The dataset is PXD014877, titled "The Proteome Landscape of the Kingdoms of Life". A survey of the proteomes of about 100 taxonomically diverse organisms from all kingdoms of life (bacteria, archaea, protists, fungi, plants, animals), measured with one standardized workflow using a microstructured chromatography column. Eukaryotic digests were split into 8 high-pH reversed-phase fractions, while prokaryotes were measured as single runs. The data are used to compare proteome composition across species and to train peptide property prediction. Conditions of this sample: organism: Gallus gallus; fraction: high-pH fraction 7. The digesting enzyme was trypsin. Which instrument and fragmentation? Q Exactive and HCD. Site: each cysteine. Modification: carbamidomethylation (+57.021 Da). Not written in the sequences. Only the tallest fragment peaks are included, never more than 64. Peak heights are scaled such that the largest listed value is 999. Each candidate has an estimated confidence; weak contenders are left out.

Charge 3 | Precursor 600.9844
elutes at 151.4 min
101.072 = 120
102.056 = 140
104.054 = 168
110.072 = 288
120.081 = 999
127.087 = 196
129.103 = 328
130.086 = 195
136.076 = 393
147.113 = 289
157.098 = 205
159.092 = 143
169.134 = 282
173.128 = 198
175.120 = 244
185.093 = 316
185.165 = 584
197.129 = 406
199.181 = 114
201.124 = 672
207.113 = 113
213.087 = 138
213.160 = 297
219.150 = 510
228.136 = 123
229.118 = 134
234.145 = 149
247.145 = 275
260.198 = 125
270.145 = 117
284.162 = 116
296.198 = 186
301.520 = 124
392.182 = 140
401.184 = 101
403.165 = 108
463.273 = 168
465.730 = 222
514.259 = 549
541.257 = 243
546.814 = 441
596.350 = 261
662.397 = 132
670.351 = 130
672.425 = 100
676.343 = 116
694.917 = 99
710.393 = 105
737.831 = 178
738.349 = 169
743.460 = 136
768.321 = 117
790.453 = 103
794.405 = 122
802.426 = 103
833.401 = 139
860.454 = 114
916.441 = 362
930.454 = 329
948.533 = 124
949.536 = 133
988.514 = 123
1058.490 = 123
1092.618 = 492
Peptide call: LYDILGVPPGASDNELK
Confidence: probable, 90%
Also possible: none in contention
Modified residues: none
Molecular formula: C81H129N19O27
Theoretical neutral mass: 1799.9305 Da
Error: +0.5 ppm
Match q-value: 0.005
Source protein: DnaJ homolog subfamily A member 2 (DNAJA2, Q5ZIZ7)
Residues: 9-25
Precursor neutral mass: 1799.931 Da
Residues whose order the peaks leave open: L1-D3, I4-V7, G10-E15
Fragment ions:
mz,ion
102.06,imm(E)
129.10,y1-H2O
130.09,y1-NH3
136.08,imm(Y)
147.11,y1
260.20,y2
392.18,b3
465.73,y9++
514.26,y10++
833.40,y8
930.45,y9